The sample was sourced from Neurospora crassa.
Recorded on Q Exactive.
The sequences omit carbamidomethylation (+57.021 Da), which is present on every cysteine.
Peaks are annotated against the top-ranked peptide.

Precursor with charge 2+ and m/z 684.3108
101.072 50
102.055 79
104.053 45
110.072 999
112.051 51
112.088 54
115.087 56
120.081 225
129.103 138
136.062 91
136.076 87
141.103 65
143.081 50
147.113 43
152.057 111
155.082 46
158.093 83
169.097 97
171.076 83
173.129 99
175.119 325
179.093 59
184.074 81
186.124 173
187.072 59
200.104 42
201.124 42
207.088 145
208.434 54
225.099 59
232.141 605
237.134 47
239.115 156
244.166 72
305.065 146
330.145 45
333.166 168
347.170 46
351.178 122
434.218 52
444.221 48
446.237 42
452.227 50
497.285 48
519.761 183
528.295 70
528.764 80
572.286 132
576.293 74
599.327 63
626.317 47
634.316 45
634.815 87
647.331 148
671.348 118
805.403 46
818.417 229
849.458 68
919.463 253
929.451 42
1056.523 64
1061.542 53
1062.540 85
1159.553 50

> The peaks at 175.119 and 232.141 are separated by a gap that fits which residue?
For a gap of 57.022, the match is glycine (G), with residue mass 57.021.

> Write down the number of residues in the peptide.
Its length is 12 residues.

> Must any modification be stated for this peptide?
Yes, it has phosphorylation on S8.

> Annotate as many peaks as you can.
175.119 y1, 232.141 y2, 347.170 y3, 446.237 y4, 351.178 b3, 452.227 b4, 158.093 y1-17, 330.145 y3-17, 572.286 y6-98, 671.348 y7-98, 818.417 y8-98, 919.463 y9-98, 1056.523 y10-98, 528.764 y10-98(2+), 333.166 b3-18, 434.218 b4-18, 519.761 b10-98(2+), 186.124 a2, 237.134 internal-VH, 239.115 internal-HT, 110.072 imm. H, 112.088 imm. R-17, 120.081 imm. F

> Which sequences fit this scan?
NVHTFVGS(+79.97)VDGR
Confidence: confident

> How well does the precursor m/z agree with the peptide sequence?
Using the theoretical m/z of 684.3088, one obtains an error of +2.9 ppm.

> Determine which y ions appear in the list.
y1, y2, y3 and y4.

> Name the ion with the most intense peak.
The peak at m/z 110.072 is imm. H: the immonium ion of histidine.